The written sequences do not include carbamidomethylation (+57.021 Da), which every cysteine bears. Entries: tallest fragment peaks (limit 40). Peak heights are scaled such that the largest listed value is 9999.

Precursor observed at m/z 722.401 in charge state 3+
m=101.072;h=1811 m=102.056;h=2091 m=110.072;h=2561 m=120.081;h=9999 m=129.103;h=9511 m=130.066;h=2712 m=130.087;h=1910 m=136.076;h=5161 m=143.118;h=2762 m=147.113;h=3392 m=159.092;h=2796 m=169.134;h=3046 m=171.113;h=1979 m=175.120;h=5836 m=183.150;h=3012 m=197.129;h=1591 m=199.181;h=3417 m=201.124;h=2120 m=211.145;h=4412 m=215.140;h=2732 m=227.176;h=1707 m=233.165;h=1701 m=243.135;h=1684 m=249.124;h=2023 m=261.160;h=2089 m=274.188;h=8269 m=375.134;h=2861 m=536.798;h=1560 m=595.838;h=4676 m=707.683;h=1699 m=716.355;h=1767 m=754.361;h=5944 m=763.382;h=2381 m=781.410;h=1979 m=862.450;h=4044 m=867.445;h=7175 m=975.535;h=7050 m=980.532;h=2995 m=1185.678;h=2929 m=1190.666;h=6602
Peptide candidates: {"KLFVCDVLPLIINNHDVR": "99%"}
Mods: only the fixed ones | Formula: C98H161N27O26S | Calculated monoisotopic mass: 2164.1827 Da | Share of listed intensity explained: 63% | Bonds covered: 9 of 17 | Protein match: Integrator complex subunit 10 (INTS10, Q9NVR2) | Location: 172-189 | Species: Homo sapiens | Observed mass: 2164.181 Da | Residues the ladder does not order: K1-D6, N13-D16
Interpreted peaks:
mz,ion
110.07,immonium H
120.08,immonium F
175.12,y1
183.15,internal LP-CO
199.18,internal LI-CO
211.15,internal LP
227.18,internal LI
233.17,internal LF-CO
261.16,internal LF
274.19,y2
375.13,internal VCD
536.80,b9++
595.84,y10++
754.36,y6
763.38,b6
862.45,b7
867.45,y7
975.54,b8
980.53,y8
1185.68,b10
1190.67,y10

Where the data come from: The analysed material came from Homo sapiens. Experimental condition: material: bladder tissue; method: LC-MS/MS, Q Exactive HF. The proteins had been digested by trypsin. Fragmentation used: HCD.